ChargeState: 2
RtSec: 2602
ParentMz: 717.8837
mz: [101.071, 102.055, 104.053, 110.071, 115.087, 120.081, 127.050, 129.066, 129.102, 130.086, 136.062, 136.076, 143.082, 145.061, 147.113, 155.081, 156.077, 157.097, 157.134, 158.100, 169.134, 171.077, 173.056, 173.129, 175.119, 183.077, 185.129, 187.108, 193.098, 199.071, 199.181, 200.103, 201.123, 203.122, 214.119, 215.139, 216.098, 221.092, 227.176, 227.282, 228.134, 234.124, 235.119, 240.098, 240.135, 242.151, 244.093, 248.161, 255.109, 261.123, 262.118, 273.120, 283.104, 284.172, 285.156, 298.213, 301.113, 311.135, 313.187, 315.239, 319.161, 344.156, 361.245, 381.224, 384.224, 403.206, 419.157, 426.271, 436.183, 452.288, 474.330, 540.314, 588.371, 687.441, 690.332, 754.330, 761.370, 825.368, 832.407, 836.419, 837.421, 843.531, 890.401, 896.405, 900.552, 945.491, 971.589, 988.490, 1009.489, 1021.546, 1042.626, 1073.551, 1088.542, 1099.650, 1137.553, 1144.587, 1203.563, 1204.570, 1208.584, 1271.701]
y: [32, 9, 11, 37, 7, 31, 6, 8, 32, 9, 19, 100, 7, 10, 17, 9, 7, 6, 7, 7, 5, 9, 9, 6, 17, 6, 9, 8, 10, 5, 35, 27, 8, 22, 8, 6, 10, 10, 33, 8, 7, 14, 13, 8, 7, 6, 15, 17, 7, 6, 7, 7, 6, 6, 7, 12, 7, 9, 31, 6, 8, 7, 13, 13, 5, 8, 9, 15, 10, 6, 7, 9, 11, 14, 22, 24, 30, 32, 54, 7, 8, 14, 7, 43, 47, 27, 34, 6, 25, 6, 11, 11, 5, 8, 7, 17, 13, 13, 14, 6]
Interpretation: ILAQLAAGFM[Oxidation]GGNR
Estimated confidence: 0.70
Other contenders: ILAQIAAGFM[Oxidation]GGNR (prob. 0.25)
Leucine and isoleucine cannot be told apart here.
Annotated peaks for the leading candidate: Q immonium 101.071, M immonium 104.053, F immonium 120.081, y(1) 175.119, a(2) 199.181, int(AAG) 200.103, b(2) 227.176, b(3) 298.213, int(LAQ) 313.187, int(AQLA) 384.224, y(4) 403.206, b(4) 426.271, y(7)-CH4SO 690.332, y(7) 754.330, y(8)-CH4SO 761.370, y(8) 825.368, y(9)-CH4SO 832.407, y(9) 896.405, y(10)-CH4SO 945.491, y(10) 1009.489, y(11)-CH4SO 1073.551, y(11) 1137.553, y(12)-CH4SO 1144.587, y(12) 1208.584

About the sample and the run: Cleaved with trypsin. Fragmentation was done with HCD.